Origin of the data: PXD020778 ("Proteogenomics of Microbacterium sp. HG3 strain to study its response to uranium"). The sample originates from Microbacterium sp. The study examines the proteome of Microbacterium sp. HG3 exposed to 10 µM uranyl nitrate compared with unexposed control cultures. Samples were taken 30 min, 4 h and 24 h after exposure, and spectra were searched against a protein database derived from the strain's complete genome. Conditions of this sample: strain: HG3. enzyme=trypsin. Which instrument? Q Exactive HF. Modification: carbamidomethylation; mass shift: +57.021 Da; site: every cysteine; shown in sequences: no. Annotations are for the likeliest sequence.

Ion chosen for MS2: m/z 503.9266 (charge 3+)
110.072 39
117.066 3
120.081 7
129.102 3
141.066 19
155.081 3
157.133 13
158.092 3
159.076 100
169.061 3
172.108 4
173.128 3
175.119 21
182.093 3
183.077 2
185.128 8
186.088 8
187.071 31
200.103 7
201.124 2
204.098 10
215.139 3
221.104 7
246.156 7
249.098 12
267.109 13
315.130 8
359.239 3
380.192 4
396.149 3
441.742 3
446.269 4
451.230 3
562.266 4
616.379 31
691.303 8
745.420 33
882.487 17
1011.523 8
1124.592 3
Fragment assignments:
175.119  y1
246.156  y2
359.239  y3
446.269  y4
616.379  y6
745.420  y7
882.487  y8
441.742  y8^2
1011.523  y9
1124.592  y10
187.071  b2
315.130  b3
158.092  y1-NH3
169.061  b2-H2O
159.076  a2
157.133  int. AL-CO
172.108  int. AQ-CO
173.128  int. SL-CO
185.128  int. AL
200.103  int. AQ
201.124  int. SL
249.098  int. EH-H2O
267.109  int. EH
380.192  int. LEH
396.149  int. EHE
451.230  int. ALEH
110.072  H immonium
ID: DAQALEHELGSLAR
Match confidence: 99%
Alternatives: -
Mods: none
Formula: C63H104N20O23
Mass error: -0.2 ppm
Share of listed intensity explained: 83%
Backbone bonds with an ion: 11 of 13
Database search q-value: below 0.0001
Order not shown by the fragments: D1-A2, L9-G10